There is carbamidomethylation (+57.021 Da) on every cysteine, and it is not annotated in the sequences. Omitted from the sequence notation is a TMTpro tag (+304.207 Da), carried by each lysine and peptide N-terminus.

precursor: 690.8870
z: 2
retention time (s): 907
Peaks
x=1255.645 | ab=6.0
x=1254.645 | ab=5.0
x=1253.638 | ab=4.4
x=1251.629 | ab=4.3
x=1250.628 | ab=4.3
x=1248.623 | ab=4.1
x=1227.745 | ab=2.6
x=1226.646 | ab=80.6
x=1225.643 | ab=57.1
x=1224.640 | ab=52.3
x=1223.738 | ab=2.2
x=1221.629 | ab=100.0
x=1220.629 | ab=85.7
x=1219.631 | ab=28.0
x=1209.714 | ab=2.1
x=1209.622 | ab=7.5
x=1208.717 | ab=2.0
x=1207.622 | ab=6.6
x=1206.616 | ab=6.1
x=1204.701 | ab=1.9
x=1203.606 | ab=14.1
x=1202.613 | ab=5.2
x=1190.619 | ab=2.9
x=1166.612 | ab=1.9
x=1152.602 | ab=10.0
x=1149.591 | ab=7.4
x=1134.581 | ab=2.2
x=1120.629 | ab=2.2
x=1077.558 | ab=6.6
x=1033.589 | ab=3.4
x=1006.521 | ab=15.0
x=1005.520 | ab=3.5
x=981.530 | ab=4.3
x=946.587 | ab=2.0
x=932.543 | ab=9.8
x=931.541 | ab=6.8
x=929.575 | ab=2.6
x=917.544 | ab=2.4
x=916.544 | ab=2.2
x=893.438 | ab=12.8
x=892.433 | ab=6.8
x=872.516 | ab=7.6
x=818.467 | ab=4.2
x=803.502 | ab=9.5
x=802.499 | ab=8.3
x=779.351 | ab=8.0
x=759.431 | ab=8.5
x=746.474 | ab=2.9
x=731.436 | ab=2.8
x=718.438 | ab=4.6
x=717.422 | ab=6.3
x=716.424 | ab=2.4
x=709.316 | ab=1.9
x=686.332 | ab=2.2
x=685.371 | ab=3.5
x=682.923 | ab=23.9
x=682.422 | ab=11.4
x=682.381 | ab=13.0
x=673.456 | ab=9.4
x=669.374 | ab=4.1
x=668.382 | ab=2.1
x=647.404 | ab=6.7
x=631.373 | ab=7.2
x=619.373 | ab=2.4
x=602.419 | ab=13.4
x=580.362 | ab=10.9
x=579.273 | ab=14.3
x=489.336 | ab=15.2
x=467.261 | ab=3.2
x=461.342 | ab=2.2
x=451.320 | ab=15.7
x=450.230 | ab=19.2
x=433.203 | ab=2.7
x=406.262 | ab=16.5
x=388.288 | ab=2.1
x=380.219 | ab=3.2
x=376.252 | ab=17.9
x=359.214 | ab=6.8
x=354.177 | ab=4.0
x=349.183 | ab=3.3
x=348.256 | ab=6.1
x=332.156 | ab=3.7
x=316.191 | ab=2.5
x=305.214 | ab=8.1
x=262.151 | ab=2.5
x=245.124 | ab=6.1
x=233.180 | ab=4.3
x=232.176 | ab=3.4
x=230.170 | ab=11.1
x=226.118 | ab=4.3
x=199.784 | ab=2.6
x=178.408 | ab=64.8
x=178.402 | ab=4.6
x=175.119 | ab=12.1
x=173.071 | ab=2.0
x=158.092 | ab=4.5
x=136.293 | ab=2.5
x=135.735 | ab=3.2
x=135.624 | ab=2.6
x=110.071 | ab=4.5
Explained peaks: [(175.119, "y1"), (262.151, "y2"), (349.183, "y3"), (450.230, "y4"), (579.273, "y5"), (779.351, "y7"), (892.433, "y8"), (1005.520, "y9"), (376.252, "b1"), (489.336, "b2"), (602.419, "b3"), (673.456, "b4"), (802.499, "b5"), (931.541, "b6"), (158.092, "y1-NH3"), (245.124, "y2-NH3"), (332.156, "y3-NH3"), (433.203, "y4-NH3"), (348.256, "a1"), (461.342, "a2"), (305.214, "tag ion")]
Peptide call: ALIAEETSSR (99%)
Molecular formula: C52[13C]7H102N14[15N]2O21
Error: +1.0 ppm
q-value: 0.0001

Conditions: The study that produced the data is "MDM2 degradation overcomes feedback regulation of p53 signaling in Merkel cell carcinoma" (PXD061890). The sample originates from Homo sapiens. The protein sample was treated with trypsin for digestion. How were the spectra acquired? On Orbitrap Fusion Lumos, using HCD.